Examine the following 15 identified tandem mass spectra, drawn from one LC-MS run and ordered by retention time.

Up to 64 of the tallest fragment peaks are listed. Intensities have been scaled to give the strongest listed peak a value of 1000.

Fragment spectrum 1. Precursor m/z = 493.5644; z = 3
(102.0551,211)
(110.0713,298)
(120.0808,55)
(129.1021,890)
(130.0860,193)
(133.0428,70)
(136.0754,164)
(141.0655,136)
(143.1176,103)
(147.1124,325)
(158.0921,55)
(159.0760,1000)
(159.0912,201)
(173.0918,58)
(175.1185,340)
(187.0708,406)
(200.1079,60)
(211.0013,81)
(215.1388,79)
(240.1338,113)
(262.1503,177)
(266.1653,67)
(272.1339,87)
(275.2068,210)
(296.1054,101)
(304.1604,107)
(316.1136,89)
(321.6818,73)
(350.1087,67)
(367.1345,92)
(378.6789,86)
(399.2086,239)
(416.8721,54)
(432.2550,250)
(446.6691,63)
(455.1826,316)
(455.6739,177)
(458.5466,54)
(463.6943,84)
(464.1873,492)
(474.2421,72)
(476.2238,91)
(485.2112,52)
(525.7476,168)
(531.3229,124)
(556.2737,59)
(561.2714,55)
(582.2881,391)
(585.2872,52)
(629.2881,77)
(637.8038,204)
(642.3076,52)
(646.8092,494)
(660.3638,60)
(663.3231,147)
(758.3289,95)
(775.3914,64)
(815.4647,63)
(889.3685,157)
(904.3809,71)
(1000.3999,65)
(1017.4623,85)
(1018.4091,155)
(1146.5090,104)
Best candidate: DAEIERDDMEKK
Assignment confidence: very likely
PTMs: none
Formula: C59H99N17O25S
Monoisotopic mass: 1477.6719 Da
Bond coverage: 5 of 11
Peaks accounted for: y1 at 147.1124, y2 at 275.2068, y8++ at 525.7476, y9++ at 582.2881, y10++ at 646.8092, b2 at 187.0708, b3 at 316.1136, y1-H2O at 129.1021, y1-NH3 at 130.0860, y10-H2O++ at 637.8038, b8-H2O++ at 463.6943, b8-NH3++ at 464.1873, a2 at 159.0760, immonium E at 102.0551

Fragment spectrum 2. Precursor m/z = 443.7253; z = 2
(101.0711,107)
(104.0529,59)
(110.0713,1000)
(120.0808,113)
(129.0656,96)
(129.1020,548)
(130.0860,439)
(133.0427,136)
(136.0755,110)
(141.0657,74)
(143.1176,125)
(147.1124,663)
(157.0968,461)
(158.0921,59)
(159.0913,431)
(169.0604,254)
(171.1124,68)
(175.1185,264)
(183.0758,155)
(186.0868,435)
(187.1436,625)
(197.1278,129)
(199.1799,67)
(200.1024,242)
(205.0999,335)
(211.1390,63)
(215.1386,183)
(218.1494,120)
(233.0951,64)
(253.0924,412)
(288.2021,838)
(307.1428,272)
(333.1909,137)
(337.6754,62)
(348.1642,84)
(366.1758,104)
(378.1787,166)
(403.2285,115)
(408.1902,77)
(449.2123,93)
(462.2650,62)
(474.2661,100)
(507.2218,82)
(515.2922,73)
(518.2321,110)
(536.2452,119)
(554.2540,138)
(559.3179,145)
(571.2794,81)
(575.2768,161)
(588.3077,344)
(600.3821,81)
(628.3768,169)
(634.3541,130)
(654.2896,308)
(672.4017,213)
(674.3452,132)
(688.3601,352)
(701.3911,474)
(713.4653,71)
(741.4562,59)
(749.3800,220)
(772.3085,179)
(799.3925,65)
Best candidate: HDLTSWK
Assignment confidence: near certain
PTMs: none
Formula: C40H59N11O12
Monoisotopic mass: 885.4345 Da
Bond coverage: 5 of 6
Peaks accounted for: y1 at 147.1124, y2 at 333.1909, y5 at 634.3541, y6 at 749.3800, b2 at 253.0924, b3 at 366.1758, b5 at 554.2540, y1-H2O at 129.1020, y1-NH3 at 130.0860, b3-H2O at 348.1642, b4-H2O at 449.2123, b5-H2O at 536.2452, immonium H at 110.0713, immonium W at 159.0913

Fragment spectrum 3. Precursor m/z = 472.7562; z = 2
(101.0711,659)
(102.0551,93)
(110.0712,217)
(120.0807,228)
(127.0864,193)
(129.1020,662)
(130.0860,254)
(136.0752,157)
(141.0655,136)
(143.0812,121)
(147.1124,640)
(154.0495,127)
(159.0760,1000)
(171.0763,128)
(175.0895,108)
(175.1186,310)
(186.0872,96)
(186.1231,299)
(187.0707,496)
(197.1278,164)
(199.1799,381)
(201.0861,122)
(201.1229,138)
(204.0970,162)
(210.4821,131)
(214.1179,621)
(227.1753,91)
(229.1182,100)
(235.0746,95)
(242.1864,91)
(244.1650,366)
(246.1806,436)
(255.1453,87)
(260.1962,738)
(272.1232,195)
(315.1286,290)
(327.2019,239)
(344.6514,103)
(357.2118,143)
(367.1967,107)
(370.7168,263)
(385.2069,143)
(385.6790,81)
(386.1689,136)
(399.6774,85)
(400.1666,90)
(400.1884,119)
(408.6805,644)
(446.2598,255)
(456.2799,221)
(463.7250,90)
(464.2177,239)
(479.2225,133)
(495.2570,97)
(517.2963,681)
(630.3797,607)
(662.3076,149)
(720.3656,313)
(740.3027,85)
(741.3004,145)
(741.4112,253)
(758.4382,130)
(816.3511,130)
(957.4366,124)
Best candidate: DAQLAAEVK
Assignment confidence: near certain
PTMs: none
Formula: C40H69N11O15
Monoisotopic mass: 943.4975 Da
Bond coverage: 6 of 8
Peaks accounted for: y1 at 147.1124, y2 at 246.1806, y4 at 446.2598, y5 at 517.2963, y6 at 630.3797, y7 at 758.4382, b2 at 187.0707, b3 at 315.1286, y1-H2O at 129.1020, y1-NH3 at 130.0860, y3-H2O at 357.2118, y7-NH3 at 741.4112, y7-H2O++ at 370.7168, a2 at 159.0760, AAE internal at 272.1232, LAAE internal at 385.2069, immonium Q at 101.0711, immonium E at 102.0551

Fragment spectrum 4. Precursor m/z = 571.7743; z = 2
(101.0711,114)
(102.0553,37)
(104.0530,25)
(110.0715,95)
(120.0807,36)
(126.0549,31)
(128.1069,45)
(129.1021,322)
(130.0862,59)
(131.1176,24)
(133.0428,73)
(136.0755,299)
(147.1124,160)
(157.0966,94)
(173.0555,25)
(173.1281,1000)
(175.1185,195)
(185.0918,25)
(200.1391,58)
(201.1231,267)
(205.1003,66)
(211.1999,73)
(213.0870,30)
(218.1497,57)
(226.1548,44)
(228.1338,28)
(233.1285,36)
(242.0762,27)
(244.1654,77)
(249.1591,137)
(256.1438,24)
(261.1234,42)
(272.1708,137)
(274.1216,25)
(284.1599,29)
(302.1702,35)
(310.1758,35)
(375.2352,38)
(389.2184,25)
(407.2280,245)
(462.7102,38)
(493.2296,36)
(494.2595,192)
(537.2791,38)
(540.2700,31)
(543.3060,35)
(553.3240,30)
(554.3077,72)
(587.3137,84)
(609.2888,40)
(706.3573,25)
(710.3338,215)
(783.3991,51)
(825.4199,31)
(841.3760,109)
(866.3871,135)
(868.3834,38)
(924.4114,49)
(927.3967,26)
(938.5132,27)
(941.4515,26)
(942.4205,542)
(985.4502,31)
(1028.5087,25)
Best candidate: TVTMTDSPYK
Assignment confidence: near certain
PTMs: none
Formula: C49H79N11O18S
Monoisotopic mass: 1141.5325 Da
Bond coverage: 8 of 9
Peaks accounted for: y1 at 147.1124, y2 at 310.1758, y3 at 407.2280, y4 at 494.2595, y5 at 609.2888, y6 at 710.3338, y7 at 841.3760, y8 at 942.4205, b2 at 201.1231, b3 at 302.1702, y1-H2O at 129.1021, y1-NH3 at 130.0862, y3-H2O at 389.2184, y8-H2O at 924.4114, y8-H2O++ at 462.7102, b3-H2O at 284.1599, a2 at 173.1281, SP-CO internal at 157.0966, SP internal at 185.0918, PY-CO internal at 233.1285, PY internal at 261.1234, immonium M at 104.0530, immonium Y at 136.0755

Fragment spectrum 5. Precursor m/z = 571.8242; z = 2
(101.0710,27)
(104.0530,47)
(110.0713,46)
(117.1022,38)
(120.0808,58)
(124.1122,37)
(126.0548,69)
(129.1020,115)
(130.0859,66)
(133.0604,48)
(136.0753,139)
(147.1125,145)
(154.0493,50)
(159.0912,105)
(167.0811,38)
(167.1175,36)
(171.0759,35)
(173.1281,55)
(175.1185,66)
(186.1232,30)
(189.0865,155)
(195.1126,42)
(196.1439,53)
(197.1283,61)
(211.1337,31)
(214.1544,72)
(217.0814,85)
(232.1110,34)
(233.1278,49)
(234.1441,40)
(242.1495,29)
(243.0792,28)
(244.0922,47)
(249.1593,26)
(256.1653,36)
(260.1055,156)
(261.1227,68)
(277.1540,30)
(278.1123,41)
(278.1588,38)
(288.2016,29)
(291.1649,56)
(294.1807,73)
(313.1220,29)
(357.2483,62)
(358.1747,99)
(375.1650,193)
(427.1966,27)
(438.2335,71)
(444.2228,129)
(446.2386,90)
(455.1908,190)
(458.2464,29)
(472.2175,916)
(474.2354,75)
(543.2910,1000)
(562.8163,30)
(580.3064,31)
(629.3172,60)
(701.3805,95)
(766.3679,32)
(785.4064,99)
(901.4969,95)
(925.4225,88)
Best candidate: QITVTNEPIK
Assignment confidence: very likely
PTMs: none
Formula: C50H87N13O17
Monoisotopic mass: 1141.6343 Da
Bond coverage: 4 of 9
Peaks accounted for: y1 at 147.1125, y3 at 357.2483, y6 at 701.3805, y8 at 901.4969, b2 at 242.1495, y1-H2O at 129.1020, y1-NH3 at 130.0859, a1 at 101.0710, a2 at 214.1544, precursor-H2O++ at 562.8163

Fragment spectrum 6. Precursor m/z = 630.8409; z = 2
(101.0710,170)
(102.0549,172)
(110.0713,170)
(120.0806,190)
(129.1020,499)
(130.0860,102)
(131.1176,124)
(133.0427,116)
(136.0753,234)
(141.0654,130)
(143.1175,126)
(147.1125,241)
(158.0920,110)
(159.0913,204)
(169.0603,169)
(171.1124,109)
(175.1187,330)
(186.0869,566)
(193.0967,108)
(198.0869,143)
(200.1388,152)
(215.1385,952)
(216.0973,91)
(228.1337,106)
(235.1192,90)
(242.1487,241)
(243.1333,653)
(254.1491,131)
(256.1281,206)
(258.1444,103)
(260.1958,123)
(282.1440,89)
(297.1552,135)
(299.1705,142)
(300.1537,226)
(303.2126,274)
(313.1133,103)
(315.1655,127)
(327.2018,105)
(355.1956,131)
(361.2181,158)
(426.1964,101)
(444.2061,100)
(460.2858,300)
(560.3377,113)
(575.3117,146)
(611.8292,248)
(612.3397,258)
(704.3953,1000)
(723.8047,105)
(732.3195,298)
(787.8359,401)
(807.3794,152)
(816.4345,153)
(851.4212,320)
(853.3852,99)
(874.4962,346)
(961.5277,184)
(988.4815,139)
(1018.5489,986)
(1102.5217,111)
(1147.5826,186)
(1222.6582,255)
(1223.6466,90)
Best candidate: LEGSGIGSSNVIK
Assignment confidence: near certain
PTMs: none
Formula: C53H93N15O20
Monoisotopic mass: 1259.6721 Da
Bond coverage: 9 of 12
Peaks accounted for: y1 at 147.1125, y2 at 260.1958, y5 at 560.3377, y7 at 704.3953, y9 at 874.4962, y10 at 961.5277, y11 at 1018.5489, y12 at 1147.5826, b2 at 243.1333, b3 at 300.1537, b5 at 444.2061, y1-H2O at 129.1020, y1-NH3 at 130.0860, b3-H2O at 282.1440, b5-H2O at 426.1964, a2 at 215.1385, GIG internal at 228.1337, SGI internal at 258.1444, GSGI internal at 315.1655, NVI internal at 327.2018, immonium E at 102.0549

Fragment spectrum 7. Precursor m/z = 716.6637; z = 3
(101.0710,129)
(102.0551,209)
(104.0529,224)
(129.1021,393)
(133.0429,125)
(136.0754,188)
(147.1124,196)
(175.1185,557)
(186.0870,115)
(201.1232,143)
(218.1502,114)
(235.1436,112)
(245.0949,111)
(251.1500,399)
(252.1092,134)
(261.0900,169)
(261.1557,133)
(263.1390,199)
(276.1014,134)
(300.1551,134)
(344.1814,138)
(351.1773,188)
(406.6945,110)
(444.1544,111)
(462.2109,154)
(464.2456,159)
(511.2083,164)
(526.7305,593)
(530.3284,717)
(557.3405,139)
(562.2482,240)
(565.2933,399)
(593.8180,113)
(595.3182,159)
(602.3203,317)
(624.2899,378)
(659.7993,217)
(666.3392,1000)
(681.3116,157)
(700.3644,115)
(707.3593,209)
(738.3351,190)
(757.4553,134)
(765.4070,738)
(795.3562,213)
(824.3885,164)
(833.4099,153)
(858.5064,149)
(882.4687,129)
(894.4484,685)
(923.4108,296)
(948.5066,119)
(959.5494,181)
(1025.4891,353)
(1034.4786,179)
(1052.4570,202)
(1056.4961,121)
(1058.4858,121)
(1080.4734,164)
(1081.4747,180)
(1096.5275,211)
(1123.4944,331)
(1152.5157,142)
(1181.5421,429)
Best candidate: NHVC[+57.0215]IGGGQEAMEVTTTSTR
Assignment confidence: near certain
PTMs: carbamidomethylation on C4
Formula: C85H142N28O33S2
Monoisotopic mass: 2146.9736 Da
Bond coverage: 16 of 19
Peaks accounted for: y1 at 175.1185, y4 at 464.2456, y5 at 565.2933, y6 at 666.3392, y7 at 765.4070, y8 at 894.4484, y9 at 1025.4891, y10 at 1096.5275, b2 at 252.1092, b3 at 351.1773, b4 at 511.2083, b5 at 624.2899, b6 at 681.3116, b7 at 738.3351, b8 at 795.3562, b9 at 923.4108, b9++ at 462.2109, b10 at 1052.4570, b10++ at 526.7305, b11 at 1123.4944, b11++ at 562.2482, GQ internal at 186.0870, VT internal at 201.1232, ME internal at 261.0900, immonium Q at 101.0710, immonium E at 102.0551, immonium M at 104.0529, immonium C(cam) at 133.0429

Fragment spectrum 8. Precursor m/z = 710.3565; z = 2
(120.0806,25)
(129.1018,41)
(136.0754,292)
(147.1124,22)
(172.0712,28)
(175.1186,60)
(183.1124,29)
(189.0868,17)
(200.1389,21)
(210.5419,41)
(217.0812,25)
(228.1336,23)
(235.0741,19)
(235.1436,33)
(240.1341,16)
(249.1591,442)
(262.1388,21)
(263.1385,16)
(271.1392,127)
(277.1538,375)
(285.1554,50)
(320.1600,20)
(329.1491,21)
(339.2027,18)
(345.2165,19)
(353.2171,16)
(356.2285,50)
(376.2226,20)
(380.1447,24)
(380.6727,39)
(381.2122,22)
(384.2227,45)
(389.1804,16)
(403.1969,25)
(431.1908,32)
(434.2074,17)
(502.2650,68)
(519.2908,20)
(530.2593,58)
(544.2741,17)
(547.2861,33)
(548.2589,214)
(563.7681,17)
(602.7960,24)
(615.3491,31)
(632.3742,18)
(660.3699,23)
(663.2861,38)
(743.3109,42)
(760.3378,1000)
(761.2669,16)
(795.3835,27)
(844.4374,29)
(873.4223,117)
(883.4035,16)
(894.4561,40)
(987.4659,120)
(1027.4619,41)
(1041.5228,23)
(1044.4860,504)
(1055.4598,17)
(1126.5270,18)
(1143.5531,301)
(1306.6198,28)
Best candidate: LYVGNLPDNC[+57.0215]VR
Assignment confidence: near certain
PTMs: carbamidomethylation on C10
Formula: C61H98N18O19S
Monoisotopic mass: 1418.6976 Da
Bond coverage: 9 of 11
Peaks accounted for: y1 at 175.1186, y4 at 548.2589, y5 at 663.2861, y6 at 760.3378, y6++ at 380.6727, y7 at 873.4223, y8 at 987.4659, y9 at 1044.4860, y10 at 1143.5531, y11 at 1306.6198, b2 at 277.1538, b3 at 376.2226, b5 at 547.2861, b6 at 660.3699, y6-NH3 at 743.3109, y9-NH3 at 1027.4619, y10-NH3 at 1126.5270, y10-NH3++ at 563.7681, b5-NH3 at 530.2593, a2 at 249.1591, a5 at 519.2908, a6 at 632.3742, GN internal at 172.0712, NL-CO internal at 200.1389, NL internal at 228.1336, YV-CO internal at 235.1436, YV internal at 263.1385, VGN internal at 271.1392, GNL internal at 285.1554, YVG internal at 320.1600, VGNL internal at 384.2227, immonium Y at 136.0754

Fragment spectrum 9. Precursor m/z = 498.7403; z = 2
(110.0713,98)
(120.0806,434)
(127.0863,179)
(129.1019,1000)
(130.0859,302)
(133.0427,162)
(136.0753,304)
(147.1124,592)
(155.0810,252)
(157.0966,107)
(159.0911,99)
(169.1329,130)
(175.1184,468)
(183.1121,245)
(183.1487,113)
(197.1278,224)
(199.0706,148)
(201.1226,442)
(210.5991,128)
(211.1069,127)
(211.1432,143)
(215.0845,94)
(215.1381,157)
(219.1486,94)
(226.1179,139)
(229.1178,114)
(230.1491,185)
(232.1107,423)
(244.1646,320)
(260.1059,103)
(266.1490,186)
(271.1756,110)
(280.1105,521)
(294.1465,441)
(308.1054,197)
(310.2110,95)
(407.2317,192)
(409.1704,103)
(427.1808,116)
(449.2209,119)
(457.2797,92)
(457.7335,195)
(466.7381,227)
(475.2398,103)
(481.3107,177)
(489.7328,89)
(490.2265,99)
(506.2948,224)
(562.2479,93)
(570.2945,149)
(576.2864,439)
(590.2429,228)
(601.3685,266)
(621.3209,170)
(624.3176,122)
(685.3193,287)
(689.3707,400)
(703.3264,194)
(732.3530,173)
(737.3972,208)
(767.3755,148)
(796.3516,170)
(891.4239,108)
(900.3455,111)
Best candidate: C[+57.0215]FITGWGR
Assignment confidence: very likely
PTMs: carbamidomethylation on C1
Formula: C45H65N13O11S
Monoisotopic mass: 995.4647 Da
Bond coverage: 4 of 7
Peaks accounted for: y1 at 175.1184, y4 at 475.2398, y5 at 576.2864, y6 at 689.3707, b2 at 308.1054, a1 at 133.0427, a2 at 280.1105, precursor-H2O++ at 489.7328, precursor-NH3++ at 490.2265, immonium F at 120.0806, immonium W at 159.0911

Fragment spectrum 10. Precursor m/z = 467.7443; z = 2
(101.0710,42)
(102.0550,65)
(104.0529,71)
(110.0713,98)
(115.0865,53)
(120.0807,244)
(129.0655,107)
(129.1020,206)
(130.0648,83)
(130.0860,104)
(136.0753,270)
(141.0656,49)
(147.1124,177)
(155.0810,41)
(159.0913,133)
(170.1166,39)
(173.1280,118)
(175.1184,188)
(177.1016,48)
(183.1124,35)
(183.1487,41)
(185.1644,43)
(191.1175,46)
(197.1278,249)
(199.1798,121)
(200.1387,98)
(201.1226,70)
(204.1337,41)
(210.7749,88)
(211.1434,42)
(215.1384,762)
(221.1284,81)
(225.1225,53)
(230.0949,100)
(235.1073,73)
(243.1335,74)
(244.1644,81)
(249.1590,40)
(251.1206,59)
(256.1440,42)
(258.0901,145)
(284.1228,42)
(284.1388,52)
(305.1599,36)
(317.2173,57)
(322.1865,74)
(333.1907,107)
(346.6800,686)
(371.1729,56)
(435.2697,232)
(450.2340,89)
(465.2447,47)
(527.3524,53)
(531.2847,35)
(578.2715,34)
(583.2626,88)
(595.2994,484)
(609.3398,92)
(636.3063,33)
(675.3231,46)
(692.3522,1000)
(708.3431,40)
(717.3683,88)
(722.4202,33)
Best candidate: EIPC[+57.0215]IFR
Assignment confidence: near certain
PTMs: carbamidomethylation on C4
Formula: C42H67N11O11S
Monoisotopic mass: 933.4742 Da
Bond coverage: 5 of 6
Peaks accounted for: y1 at 175.1184, y2 at 322.1865, y3 at 435.2697, y4 at 595.2994, y5 at 692.3522, y5++ at 346.6800, b2 at 243.1335, y2-NH3 at 305.1599, y4-NH3 at 578.2715, y5-NH3 at 675.3231, b2-H2O at 225.1225, a1 at 102.0550, a2 at 215.1384, IP-CO internal at 183.1487, IP internal at 211.1434, PC[+57.0215]-CO internal at 230.0949, PC[+57.0215] internal at 258.0901, IPC[+57.0215] internal at 371.1729, immonium F at 120.0807

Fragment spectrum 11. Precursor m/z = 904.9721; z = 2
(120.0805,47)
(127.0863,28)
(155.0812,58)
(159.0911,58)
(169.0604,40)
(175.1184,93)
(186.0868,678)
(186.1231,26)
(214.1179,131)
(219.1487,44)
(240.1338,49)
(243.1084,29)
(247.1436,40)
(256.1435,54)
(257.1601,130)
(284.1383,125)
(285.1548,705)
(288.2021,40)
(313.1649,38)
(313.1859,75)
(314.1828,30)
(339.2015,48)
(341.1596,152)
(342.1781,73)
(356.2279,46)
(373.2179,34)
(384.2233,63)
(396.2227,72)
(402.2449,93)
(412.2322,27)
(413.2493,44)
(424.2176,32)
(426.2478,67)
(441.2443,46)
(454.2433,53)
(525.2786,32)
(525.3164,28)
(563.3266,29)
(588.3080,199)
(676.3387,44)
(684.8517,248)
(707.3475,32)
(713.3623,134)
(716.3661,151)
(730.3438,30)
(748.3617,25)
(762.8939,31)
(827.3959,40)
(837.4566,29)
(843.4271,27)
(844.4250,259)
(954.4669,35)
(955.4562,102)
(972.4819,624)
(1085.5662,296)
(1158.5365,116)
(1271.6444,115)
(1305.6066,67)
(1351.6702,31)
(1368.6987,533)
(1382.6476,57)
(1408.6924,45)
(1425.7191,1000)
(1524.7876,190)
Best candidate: ANVVGPWIQQQGENLR
Assignment confidence: near certain
PTMs: none
Formula: C79H125N25O24
Monoisotopic mass: 1807.9329 Da
Bond coverage: 13 of 15
Peaks accounted for: y1 at 175.1184, y2 at 288.2021, y3 at 402.2449, y5 at 588.3080, y6 at 716.3661, y7 at 844.4250, y8 at 972.4819, y9 at 1085.5662, y10 at 1271.6444, y11 at 1368.6987, y11++ at 684.8517, y12 at 1425.7191, y12++ at 713.3623, y13 at 1524.7876, y13++ at 762.8939, b2 at 186.0868, b3 at 285.1548, b4 at 384.2233, b5 at 441.2443, b8 at 837.4566, y7-NH3 at 827.3959, y8-H2O at 954.4669, y8-NH3 at 955.4562, y11-NH3 at 1351.6702, y11-NH3++ at 676.3387, y12-NH3 at 1408.6924, b2-NH3 at 169.0604, b5-NH3 at 424.2176, b7-NH3 at 707.3475, a3 at 257.1601, a4 at 356.2279, a5 at 413.2493, GP-CO internal at 127.0863, GP internal at 155.0812, NV-CO internal at 186.1231, NV internal at 214.1179, PW-CO internal at 256.1435, PW internal at 284.1383, NVV internal at 313.1859, GPW internal at 341.1596, GPWI internal at 454.2433, PWIQ internal at 525.2786, immonium W at 159.0911
Probably co-isolated: VFEQFGEELENNPTR (2+, m/z 904.92): b2 at 247.1436, y3 at 373.2179, y6 at 730.3438, y7 at 843.4271, y10 at 1158.5365, y11 at 1305.6066

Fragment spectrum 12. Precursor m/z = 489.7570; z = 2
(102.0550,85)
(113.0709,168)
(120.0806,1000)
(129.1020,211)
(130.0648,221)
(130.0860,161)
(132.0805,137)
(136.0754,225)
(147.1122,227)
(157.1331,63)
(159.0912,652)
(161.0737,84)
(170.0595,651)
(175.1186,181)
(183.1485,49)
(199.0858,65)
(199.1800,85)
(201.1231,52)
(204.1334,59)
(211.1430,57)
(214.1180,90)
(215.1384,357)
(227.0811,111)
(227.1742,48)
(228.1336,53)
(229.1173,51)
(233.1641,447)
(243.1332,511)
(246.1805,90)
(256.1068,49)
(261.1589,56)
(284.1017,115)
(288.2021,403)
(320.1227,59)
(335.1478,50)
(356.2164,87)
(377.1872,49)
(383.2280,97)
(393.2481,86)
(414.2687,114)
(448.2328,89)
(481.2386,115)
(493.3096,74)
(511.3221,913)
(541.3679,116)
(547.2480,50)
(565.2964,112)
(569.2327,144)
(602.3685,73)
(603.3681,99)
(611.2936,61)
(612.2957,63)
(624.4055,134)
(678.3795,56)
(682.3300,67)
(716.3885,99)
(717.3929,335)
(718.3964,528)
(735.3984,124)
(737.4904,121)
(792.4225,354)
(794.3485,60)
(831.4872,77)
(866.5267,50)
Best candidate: WGGLGDFVK
Assignment confidence: near certain
PTMs: none
Formula: C47H67N11O12
Monoisotopic mass: 977.4971 Da
Bond coverage: 7 of 8
Peaks accounted for: y1 at 147.1122, y2 at 246.1805, y3 at 393.2481, y5 at 565.2964, y6 at 678.3795, y7 at 735.3984, y8 at 792.4225, y1-H2O at 129.1020, y1-NH3 at 130.0860, y7-H2O at 717.3929, precursor-NH3++ at 481.2386, GGL internal at 228.1336, GDF internal at 320.1227, immonium F at 120.0806, immonium W at 159.0912

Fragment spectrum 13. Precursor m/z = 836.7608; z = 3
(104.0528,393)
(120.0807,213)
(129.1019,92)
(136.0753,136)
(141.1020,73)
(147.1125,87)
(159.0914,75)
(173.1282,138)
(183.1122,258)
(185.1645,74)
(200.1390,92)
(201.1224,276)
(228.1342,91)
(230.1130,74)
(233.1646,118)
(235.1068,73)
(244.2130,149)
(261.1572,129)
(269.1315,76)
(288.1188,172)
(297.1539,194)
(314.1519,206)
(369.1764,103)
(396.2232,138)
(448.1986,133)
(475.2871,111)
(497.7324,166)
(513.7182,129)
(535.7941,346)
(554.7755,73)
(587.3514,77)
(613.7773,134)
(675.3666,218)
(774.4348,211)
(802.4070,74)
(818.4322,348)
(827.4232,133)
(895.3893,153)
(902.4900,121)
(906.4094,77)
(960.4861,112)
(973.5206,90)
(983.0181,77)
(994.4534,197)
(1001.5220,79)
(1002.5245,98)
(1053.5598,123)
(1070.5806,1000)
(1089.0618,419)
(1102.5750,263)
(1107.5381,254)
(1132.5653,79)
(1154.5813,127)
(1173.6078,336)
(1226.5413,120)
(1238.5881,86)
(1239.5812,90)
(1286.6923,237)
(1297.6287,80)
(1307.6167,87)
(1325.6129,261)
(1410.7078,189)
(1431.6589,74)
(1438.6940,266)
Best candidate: VTMPDGRPENEVIPAQVAETLNK
Assignment confidence: near certain
PTMs: none
Formula: C107H178N30O37S
Monoisotopic mass: 2507.2690 Da
Bond coverage: 13 of 22
Peaks accounted for: y1 at 147.1125, y2 at 261.1572, y4 at 475.2871, y6 at 675.3666, y7 at 774.4348, y8 at 902.4900, y9 at 973.5206, y10 at 1070.5806, y10++ at 535.7941, y18++ at 983.0181, y20++ at 1089.0618, y21++ at 1154.5813, b2 at 201.1224, b11 at 1226.5413, b11++ at 613.7773, b12 at 1325.6129, b13 at 1438.6940, y1-H2O at 129.1019, y10-NH3 at 1053.5598, b2-H2O at 183.1122, b3-H2O at 314.1519, a2 at 173.1282, a13 at 1410.7078, QV-CO internal at 200.1390, QV internal at 228.1342, PAQ internal at 297.1539, PAQV internal at 396.2232, immonium M at 104.0528

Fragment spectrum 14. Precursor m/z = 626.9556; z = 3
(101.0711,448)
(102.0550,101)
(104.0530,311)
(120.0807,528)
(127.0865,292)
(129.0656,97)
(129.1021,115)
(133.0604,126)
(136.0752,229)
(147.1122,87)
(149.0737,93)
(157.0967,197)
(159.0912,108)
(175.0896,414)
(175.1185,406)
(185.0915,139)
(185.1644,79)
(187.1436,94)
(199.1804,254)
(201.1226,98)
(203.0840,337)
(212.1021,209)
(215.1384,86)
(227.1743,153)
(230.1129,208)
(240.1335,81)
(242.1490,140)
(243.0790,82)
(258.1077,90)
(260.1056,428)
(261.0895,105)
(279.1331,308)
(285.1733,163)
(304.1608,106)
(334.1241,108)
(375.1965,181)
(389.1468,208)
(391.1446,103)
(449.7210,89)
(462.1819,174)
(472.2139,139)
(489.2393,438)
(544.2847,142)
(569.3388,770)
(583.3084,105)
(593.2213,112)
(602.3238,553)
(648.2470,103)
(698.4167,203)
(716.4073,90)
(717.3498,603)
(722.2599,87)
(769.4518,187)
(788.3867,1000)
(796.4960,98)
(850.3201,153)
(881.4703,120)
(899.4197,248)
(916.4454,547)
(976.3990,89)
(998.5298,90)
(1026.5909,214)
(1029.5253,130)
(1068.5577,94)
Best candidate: AMMQMEQLQADLNAER
Assignment confidence: near certain
PTMs: none
Formula: C75H127N23O27S3
Monoisotopic mass: 1877.8434 Da
Bond coverage: 14 of 15
Peaks accounted for: y1 at 175.1185, y2 at 304.1608, y3 at 375.1965, y4 at 489.2393, y5 at 602.3238, y6 at 717.3498, y7 at 788.3867, y8 at 916.4454, y9 at 1029.5253, b2 at 203.0840, b3 at 334.1241, b4 at 462.1819, b5 at 593.2213, b6 at 722.2599, b7 at 850.3201, y4-NH3 at 472.2139, y8-NH3 at 899.4197, y8-H2O++ at 449.7210, a2 at 175.0896, EQ-CO internal at 230.1129, QL internal at 242.1490, ME-H2O internal at 243.0790, EQ internal at 258.1077, MQ internal at 260.1056, ME internal at 261.0895, QME internal at 389.1468, MMQ internal at 391.1446, immonium Q at 101.0711, immonium E at 102.0550, immonium M at 104.0530

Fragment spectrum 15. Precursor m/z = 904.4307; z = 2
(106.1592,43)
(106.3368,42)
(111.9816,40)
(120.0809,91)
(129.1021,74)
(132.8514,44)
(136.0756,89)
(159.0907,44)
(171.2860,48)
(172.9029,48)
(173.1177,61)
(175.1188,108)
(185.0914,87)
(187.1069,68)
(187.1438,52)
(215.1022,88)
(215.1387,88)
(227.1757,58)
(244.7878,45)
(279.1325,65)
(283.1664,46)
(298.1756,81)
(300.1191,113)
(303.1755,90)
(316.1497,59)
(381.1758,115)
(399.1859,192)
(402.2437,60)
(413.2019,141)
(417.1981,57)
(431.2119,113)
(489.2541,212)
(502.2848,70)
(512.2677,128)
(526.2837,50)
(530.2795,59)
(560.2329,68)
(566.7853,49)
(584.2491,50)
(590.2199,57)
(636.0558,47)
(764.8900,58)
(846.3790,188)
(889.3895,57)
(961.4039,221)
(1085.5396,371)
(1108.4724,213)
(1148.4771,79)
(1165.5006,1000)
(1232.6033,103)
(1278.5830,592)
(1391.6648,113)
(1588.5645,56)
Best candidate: VDTTLLGFDQNDWQR
Assignment confidence: near certain
PTMs: none
Formula: C79H118N22O27
Monoisotopic mass: 1806.8537 Da
Bond coverage: 11 of 14
Peaks accounted for: y1 at 175.1188, y2 at 303.1755, y3 at 489.2541, y6 at 846.3790, y7 at 961.4039, y8 at 1108.4724, y9 at 1165.5006, y10 at 1278.5830, y11 at 1391.6648, b2 at 215.1022, b3 at 316.1497, b4 at 417.1981, b5 at 530.2795, y9-NH3 at 1148.4771, b4-H2O at 399.1859, b5-H2O at 512.2677, a2 at 187.1069, a5 at 502.2848, TL-CO internal at 187.1438, TL internal at 215.1387, LL internal at 227.1757, DTTL internal at 431.2119, immonium F at 120.0809, immonium W at 159.0907

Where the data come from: Sampled organism(s): Actinia fragacea. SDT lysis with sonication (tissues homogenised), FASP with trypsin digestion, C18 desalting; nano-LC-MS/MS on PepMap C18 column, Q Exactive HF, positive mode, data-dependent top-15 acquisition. The sample: material: nematocysts; extract: SDT buffer protein extract, trypsin digest. Digest: trypsin. Instrument | Q Exactive HF.